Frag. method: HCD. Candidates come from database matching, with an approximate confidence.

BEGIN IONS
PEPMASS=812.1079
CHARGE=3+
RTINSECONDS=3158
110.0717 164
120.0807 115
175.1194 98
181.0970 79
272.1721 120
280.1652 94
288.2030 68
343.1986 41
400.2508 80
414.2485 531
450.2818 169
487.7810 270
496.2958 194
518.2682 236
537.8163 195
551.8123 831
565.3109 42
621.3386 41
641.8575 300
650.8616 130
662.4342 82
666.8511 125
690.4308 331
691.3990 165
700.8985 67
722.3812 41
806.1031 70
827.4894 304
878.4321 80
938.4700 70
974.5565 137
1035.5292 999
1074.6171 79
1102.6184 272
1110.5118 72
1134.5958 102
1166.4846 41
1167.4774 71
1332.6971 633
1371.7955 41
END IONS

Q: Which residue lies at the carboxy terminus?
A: R, that is, arginine.

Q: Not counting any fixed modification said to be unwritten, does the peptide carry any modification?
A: Affirmative: cyclisation to pyroglutamate on the N-terminus.

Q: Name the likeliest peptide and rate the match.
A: [Gln->pyro-Glu]-QIRPVIHFQPTVPMLEDKFR - 99%

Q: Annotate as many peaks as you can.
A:
immonium H 110.0717
immonium F 120.0807
y1 175.1194
b7 2+ 414.2485
y3 450.2818
b8 2+ 487.7810
y8 2+ 518.2682
b9 2+ 551.8123
y4 565.3109
b11-H2O 2+ 641.8575
b11 2+ 650.8616
a6 662.4342
y11 2+ 666.8511
b6 690.4308
precursor-H2O 3+ 806.1031
b7 827.4894
y7 938.4700
b8 974.5565
y8 1035.5292
a9 1074.6171
b9 1102.6184
y9 1134.5958
y11 1332.6971